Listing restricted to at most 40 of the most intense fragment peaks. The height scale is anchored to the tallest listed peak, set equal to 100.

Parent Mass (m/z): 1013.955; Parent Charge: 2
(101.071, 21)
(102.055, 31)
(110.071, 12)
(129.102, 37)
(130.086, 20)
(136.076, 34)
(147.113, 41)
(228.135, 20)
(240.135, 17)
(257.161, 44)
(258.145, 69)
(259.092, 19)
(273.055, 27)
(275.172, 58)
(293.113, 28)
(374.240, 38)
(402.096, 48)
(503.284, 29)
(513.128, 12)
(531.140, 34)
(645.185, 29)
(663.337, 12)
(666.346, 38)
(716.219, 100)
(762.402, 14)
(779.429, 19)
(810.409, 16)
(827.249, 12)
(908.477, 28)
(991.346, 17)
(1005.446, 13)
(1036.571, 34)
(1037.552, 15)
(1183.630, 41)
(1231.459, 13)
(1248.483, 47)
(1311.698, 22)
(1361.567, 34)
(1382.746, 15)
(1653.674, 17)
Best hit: C[+39.9949]EEENAQFKEIYEVQK, 75%
Assigned peaks: 101.07 (immonium Q), 102.06 (immonium E), 129.10 (y1-H2O), 130.09 (y1-NH3), 136.08 (immonium Y), 147.11 (y1), 228.14 (internal-VQ), 257.16 (y2-H2O), 258.15 (y2-NH3), 259.09 (internal-EE), 273.06 (b2), 275.17 (y2), 293.11 (internal-YE), 374.24 (y3), 402.10 (b3), 503.28 (y4), 513.13 (b4-H2O), 531.14 (b4), 645.19 (b5), 666.35 (y5), 716.22 (b6), 762.40 (y6-NH3), 779.43 (y6), 827.25 (b7-NH3), 908.48 (y7), 991.35 (b8), 1005.45 (prec-NH3^2+), 1036.57 (y8), 1183.63 (y9), 1231.46 (b10-NH3), 1248.48 (b10), 1311.70 (y10), 1361.57 (b11), 1653.67 (b13)

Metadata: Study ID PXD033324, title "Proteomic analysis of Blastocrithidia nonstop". Digestion of the proteins employed trypsin. Mass spectrometer: LTQ Orbitrap Elite. Fragmentation method: HCD.